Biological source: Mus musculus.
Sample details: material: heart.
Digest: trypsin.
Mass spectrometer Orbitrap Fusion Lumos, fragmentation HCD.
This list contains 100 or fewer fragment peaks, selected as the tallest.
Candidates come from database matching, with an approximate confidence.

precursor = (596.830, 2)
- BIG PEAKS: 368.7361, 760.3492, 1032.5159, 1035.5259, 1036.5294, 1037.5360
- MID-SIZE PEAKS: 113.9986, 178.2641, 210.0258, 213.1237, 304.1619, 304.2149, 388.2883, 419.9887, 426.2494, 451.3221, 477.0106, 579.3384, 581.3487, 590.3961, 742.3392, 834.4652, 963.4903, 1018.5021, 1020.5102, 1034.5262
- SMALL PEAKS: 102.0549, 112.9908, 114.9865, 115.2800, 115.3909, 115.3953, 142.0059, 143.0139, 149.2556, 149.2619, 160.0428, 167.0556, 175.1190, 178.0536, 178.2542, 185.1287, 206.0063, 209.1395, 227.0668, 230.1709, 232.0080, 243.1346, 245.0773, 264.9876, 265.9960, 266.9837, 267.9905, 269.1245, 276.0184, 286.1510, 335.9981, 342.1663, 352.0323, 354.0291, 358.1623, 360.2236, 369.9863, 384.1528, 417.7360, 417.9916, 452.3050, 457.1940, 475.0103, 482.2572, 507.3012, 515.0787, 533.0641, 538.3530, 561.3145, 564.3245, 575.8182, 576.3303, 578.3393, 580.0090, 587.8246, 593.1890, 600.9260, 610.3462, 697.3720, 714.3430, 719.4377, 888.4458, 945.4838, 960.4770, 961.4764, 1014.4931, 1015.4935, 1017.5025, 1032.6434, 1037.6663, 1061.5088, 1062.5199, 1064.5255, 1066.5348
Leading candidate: (ac)-GLEDERK(tmtpro)
Estimated confidence: probable, 90%
Bonds covered: 4 of 6
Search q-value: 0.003
Protein: Cytochrome b-c1 complex subunit 6, mitochondrial (Uqcrh, P99028)
Location: 2-8
Stretches of unproven order: G1-L2, E5-R6
What each peak is:
ion	m/z
y1	451.32
b6	742.34
b2	213.12
y4-NH3	834.47
y4++	426.25
y2-NH3	590.40
b3	342.17
y3-NH3	719.44
parent-H2O++	587.82
b4	457.19
immonium E	102.05
a6	714.34
y4-NH3++	417.74
y5-NH3++	482.26
a2	185.13